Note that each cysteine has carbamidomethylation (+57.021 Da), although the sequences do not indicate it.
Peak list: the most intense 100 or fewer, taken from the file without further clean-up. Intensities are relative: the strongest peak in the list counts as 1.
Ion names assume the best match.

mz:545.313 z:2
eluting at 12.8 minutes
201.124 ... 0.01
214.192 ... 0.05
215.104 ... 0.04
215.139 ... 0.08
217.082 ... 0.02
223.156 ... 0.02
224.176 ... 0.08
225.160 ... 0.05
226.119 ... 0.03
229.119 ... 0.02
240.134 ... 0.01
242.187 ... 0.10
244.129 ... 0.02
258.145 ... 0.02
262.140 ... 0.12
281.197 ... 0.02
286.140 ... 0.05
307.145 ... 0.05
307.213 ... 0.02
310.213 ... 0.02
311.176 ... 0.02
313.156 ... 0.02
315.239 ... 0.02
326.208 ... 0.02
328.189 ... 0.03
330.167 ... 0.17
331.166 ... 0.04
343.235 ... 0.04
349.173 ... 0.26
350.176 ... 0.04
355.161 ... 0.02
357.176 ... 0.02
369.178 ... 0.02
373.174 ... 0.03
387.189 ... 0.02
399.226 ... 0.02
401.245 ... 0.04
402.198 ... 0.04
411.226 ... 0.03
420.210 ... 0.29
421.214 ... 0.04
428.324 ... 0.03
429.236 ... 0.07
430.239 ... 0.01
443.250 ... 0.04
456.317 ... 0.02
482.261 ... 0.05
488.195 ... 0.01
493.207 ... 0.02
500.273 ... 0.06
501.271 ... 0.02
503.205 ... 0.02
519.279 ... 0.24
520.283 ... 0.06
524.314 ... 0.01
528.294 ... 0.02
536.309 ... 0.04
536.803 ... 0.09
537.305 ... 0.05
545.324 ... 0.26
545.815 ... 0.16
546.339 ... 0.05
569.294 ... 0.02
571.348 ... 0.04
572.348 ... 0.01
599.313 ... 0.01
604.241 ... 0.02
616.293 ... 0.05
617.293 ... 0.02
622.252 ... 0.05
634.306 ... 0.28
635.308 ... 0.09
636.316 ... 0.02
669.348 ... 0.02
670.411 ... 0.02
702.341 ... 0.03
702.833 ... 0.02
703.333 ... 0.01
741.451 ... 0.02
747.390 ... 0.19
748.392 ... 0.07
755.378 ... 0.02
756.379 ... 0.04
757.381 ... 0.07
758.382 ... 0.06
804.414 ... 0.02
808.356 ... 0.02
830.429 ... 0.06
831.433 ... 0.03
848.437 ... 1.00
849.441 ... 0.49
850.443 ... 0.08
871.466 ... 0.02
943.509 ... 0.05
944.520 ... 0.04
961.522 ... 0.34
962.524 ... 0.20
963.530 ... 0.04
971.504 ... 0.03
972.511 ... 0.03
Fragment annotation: y2 +DK = 262.140, y3 +S = 349.173, y4 +A = 420.210, y5 +V = 519.279, y6 +D = 634.306, y7 +I = 747.390, y8 +T = 848.437, y9 +I = 961.522, b2 +KI = 242.187, b3 +T = 343.235, b4 +I = 456.317, b5 +D = 571.348, b6 +V = 670.411, b7 +A = 741.451, b9 +SD = 943.509, y2-H2O = 244.129, y3-H2O = 331.166, y4-H2O = 402.198, y6-H2O = 616.293, y8-H2O = 830.429, b2-H2O = 224.176, b2-NH3 = 225.160, b3-NH3 = 326.208, a2 = 214.192, a3 = 315.239, a4 = 428.324, precursor-H2O^2 = 536.309, precursor-NH3^2 = 536.803, internal ID-CO = 201.124, internal DV = 215.104, internal IT = 215.139, internal ID = 229.119, internal VAS-H2O = 240.134, internal VAS = 258.145, internal DVA = 286.140, internal IDV = 328.189, internal TID = 330.167, internal DVAS = 373.174, internal IDVA = 399.226, internal TIDV = 429.236, internal ITID = 443.250, y3 isotope = 350.176, y4 isotope = 421.214, internal TIDV isotope = 430.239, y5 isotope = 520.283, precursor-NH3^2 isotope = 537.305, b5 isotope = 572.348, y6-H2O isotope = 617.293, y6 isotope = 635.308, y6 2nd isotope = 636.316, y7 isotope = 748.392, y8-H2O isotope = 831.433, y8 isotope = 849.441, y8 2nd isotope = 850.443, b9 isotope = 944.520, y9 isotope = 962.524, y9 2nd isotope = 963.530
Candidate peptides:
- KITIDVASDK (0.99)
Modified residues: none
Monoisotopic mass: 1088.6077 Da
Cleavages seen: 9 of 9
From protein: Basic juvenile hormone-suppressible protein 1 (LOC113509921, A0A6J1WF64)
Location: 519-528
Neutral mass: 1088.611 Da

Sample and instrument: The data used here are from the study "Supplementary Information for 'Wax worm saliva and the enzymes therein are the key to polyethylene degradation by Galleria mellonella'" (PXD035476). organism=Galleria mellonella. The sample: material: saliva; time: larva; medium: beeswax. Peptides were generated by digestion with trypsin. What were the spectra measured on? Q Exactive HF.